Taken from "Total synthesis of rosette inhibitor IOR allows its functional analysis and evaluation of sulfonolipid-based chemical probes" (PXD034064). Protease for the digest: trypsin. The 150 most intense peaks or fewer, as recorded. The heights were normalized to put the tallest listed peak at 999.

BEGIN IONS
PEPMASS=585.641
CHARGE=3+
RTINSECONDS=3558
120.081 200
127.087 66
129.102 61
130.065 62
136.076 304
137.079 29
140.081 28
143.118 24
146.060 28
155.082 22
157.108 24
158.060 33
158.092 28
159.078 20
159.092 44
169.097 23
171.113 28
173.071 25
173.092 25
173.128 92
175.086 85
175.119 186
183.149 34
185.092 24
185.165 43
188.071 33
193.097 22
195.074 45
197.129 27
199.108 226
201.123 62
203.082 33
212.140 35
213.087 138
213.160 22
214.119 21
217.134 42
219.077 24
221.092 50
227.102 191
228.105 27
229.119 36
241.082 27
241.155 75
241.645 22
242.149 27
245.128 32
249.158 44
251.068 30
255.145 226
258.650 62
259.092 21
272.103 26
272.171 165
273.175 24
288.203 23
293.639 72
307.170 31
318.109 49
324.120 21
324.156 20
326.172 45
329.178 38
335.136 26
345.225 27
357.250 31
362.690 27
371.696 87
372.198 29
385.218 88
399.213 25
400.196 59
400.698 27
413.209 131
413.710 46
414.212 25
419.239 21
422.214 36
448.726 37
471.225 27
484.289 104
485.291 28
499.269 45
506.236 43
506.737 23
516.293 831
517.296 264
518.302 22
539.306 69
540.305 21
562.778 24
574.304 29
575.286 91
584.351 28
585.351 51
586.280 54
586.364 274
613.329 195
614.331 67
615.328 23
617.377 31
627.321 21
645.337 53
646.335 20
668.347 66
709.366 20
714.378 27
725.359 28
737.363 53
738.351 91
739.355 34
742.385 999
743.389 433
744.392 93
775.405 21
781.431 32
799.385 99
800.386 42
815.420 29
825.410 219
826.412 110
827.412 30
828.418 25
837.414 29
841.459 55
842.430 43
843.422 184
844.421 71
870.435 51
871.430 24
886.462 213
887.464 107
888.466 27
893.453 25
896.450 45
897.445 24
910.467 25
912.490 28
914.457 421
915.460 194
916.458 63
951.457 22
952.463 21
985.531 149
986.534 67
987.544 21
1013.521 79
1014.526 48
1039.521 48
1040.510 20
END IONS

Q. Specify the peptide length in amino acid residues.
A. Peptide length = 15 residues.

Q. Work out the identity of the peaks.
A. y1 = 175.119 | y2 = 272.171 | y3 = 419.239 | y4 = 516.293 | y4^2+ = 258.650 | y5 = 645.337 | y7 = 841.459 | y8 = 912.490 | b3 = 385.218 | b4 = 484.289 | b5 = 613.329 | b5^2+ = 307.170 | b7 = 843.422 | b7^2+ = 422.214 | b8 = 914.457 | b9 = 1013.521 | y1-H2O = 157.108 | y1-NH3 = 158.092 | y2-NH3 = 255.145 | y4-NH3 = 499.269 | y5-H2O = 627.321 | b2-NH3^2+ = 127.087 | b6-H2O^2+ = 362.690 | b7-H2O = 825.410 | b7-H2O^2+ = 413.209 | b8-H2O = 896.450 | b8-H2O^2+ = 448.726 | a7 = 815.420 | a8 = 886.462 | a9 = 985.531 | int. AV-CO = 143.118 | int. TA-H2O = 155.082 | int. AV = 171.113 | int. TA = 173.092 | int. VP = 197.129 | int. PE-CO = 199.108 | int. LD-CO = 201.123 | int. PF-CO = 217.134 | int. PE = 227.102 | int. LD = 229.119 | int. EE-H2O = 241.082 | int. PF = 245.128 | int. EE = 259.092 | int. PEP = 324.156 | int. VPE = 326.172 | int. PEPF = 471.225 | imm. F = 120.081 | int. PE 13C = 228.105 | y2 13C = 273.175 | b7-H2O^2+ 13C = 413.710 | b7-H2O^2+ 13C2 = 414.212 | b4 13C = 485.291 | y4 13C = 517.296 | y4 13C2 = 518.302 | b5 13C = 614.331 | y5 13C = 646.335 | b7-H2O 13C = 826.412 | b7-H2O 13C2 = 827.412 | b7-H2O 13C3 = 828.418 | b7 13C = 844.421 | a8 13C = 887.464 | a8 13C2 = 888.466 | b8 13C = 915.460 | b8 13C2 = 916.458 | a9 13C = 986.534 | a9 13C2 = 987.544 | b9 13C = 1014.526

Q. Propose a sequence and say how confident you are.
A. RLDVEETAVPEPFPR [very high, 99%]